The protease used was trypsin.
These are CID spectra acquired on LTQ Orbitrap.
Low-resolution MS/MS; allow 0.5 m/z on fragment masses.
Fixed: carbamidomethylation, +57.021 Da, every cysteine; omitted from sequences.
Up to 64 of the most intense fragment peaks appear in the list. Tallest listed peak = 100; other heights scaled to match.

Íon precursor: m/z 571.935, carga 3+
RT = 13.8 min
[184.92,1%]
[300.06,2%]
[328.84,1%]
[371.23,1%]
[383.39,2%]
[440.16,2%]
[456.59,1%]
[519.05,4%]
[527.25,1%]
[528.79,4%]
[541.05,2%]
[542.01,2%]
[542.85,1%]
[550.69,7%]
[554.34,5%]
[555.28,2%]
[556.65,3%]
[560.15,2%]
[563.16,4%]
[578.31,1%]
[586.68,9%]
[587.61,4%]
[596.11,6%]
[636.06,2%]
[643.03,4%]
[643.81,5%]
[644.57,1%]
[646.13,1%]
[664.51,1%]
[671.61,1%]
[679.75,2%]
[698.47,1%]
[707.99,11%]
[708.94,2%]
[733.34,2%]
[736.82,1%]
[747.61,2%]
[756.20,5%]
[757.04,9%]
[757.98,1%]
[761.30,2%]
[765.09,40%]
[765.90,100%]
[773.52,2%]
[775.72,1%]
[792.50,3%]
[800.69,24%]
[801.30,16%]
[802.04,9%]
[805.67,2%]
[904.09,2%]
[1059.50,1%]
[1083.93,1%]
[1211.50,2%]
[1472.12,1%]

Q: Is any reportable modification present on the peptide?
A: Yes, this peptide carries oxidation on M8.

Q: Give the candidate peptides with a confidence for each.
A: IADEINNM(ox)AAQAHDGK
Confidence: 0.99

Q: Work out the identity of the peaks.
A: 586.68 [y11 2+]; 707.99 [y13 2+]; 765.09 [y14 2+]; 800.69 [y15 2+]; 1059.50 [b10]